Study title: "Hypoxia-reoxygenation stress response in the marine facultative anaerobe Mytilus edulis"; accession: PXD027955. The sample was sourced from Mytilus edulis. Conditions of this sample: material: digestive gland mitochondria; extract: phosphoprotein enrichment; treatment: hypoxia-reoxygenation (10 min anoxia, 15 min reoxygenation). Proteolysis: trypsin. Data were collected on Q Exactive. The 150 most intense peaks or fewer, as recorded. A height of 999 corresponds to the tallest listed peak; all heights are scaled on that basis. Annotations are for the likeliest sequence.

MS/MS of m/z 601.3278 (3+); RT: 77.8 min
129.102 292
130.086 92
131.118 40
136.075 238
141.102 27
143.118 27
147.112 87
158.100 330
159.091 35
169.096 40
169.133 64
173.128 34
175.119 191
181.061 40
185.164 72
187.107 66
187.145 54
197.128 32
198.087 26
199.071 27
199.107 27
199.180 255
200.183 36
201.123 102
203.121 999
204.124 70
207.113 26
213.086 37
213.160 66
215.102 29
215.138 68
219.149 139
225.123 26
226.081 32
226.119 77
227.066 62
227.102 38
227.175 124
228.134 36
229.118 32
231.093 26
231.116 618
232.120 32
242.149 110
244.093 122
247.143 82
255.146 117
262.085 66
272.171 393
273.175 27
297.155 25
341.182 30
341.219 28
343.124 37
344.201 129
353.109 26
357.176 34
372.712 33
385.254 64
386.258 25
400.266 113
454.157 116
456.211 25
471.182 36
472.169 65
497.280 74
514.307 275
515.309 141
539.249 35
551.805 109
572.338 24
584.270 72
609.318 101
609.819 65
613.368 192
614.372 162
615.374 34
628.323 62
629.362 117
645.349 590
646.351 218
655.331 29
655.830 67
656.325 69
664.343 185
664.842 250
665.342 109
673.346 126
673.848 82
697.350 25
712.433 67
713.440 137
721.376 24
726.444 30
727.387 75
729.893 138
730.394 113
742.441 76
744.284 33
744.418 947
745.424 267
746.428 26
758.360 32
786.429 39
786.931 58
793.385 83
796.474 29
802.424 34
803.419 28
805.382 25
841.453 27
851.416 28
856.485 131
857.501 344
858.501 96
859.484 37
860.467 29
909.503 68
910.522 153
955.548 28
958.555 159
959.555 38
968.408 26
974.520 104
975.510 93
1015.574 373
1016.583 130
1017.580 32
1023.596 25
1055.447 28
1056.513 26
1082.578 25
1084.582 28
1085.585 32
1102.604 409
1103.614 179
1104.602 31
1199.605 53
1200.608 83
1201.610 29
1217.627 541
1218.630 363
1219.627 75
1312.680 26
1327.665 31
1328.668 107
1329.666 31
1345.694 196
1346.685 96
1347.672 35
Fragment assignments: y1 at 175.119, y2 at 272.171, y3 at 400.266, y4 at 514.307, y5 at 645.349, y6 at 744.418, y6++ at 372.712, y7 at 857.501, y8 at 958.555, y9 at 1015.574, y10 at 1102.604, y10++ at 551.805, y11 at 1217.627, y11++ at 609.318, y12 at 1345.694, y12++ at 673.346, y13++ at 729.893, y14++ at 786.429, b2 at 231.116, b3 at 344.201, y2-NH3 at 255.146, y4-NH3 at 497.280, y5-NH3 at 628.323, y6-NH3 at 727.387, y10-H2O at 1084.582, y10-NH3 at 1085.585, y11-NH3 at 1200.608, y12-H2O at 1327.665, y12-NH3 at 1328.668, y12-H2O++ at 664.343, y13-NH3++ at 721.376, a2 at 203.121, internal VI-CO at 185.164, internal TI-CO at 187.145, internal TI-H2O at 197.128, internal IL-CO at 199.180, internal VI at 213.160, internal TI at 215.138, internal IL at 227.175, internal LQ at 242.149, internal QD at 244.093, internal LQD at 357.176, internal IL-CO isotope at 200.183, a2 isotope at 204.124, b2 isotope at 232.120, y2 isotope at 273.175, y4 isotope at 515.309, y11++ isotope at 609.819, y5 isotope at 646.351, y12-H2O++ isotope at 664.842, y12-H2O++ 2nd isotope at 665.342, y12++ isotope at 673.848, y13++ isotope at 730.394, y6 isotope at 745.424, y6 2nd isotope at 746.428, y14++ isotope at 786.931, y7 isotope at 858.501, y8 isotope at 959.555, y9 isotope at 1016.583, y9 2nd isotope at 1017.580, y10 isotope at 1103.614, y11-NH3 isotope at 1201.610, y11 isotope at 1218.630, y11 2nd isotope at 1219.627, y12-NH3 isotope at 1329.666
Interpretation: MVILQDSGTIVMNKPR, almost certain, 99%
Modifications: none
Molecular formula: C77H136N22O23S2
Calculated monoisotopic mass: 1800.9590 Da
Precursor mass error: +1.4 ppm
Cleavages seen: 14 of 15
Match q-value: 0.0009
Protein: NRCAM (MEDL_4160, A0A8S3Q1P9)
Protein's organism: Mytilus edulis